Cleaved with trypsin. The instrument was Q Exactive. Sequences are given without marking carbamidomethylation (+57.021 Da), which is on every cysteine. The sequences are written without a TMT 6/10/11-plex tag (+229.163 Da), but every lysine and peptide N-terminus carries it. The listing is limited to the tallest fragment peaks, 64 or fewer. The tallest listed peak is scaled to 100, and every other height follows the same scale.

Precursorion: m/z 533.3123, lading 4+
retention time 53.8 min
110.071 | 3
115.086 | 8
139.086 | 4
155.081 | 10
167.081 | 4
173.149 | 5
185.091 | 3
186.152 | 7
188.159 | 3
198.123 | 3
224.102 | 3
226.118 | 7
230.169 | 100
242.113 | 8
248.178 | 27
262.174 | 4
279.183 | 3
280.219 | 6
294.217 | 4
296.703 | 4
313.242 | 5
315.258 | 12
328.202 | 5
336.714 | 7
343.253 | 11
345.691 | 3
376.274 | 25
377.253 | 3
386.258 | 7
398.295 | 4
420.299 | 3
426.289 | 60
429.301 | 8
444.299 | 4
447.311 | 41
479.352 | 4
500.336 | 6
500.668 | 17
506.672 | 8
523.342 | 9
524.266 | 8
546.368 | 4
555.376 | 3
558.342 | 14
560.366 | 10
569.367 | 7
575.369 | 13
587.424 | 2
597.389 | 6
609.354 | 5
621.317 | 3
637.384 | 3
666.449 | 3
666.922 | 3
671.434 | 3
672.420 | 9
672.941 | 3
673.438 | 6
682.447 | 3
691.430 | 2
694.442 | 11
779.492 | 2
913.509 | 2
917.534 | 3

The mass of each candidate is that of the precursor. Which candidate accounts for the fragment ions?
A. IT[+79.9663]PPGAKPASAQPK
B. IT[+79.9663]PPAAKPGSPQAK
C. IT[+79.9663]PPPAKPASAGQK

Select B (IT[+79.9663]PPAAKPGSPQAK). The matched b and y ions number 6 for A, 9 for B and 4 for C.

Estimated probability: 99%
Explained peaks:
224.102  internal PGS-H2O
230.169  cleaved tag
242.113  internal PGS
315.258  a1
328.202  y4-NH3^2
336.714  y4^2
343.253  b1
376.274  y1
426.289  b2-H3PO4
429.301  y2-H2O
447.311  y2
500.336  internal AAK
523.342  b3-H3PO4
524.266  b2
558.342  y3-NH3
560.366  b7-H3PO4^2
575.369  y3
597.389  internal PAAK
609.354  b7^2
621.317  b3
672.420  y4
691.430  b5-H3PO4
694.442  internal PPAAK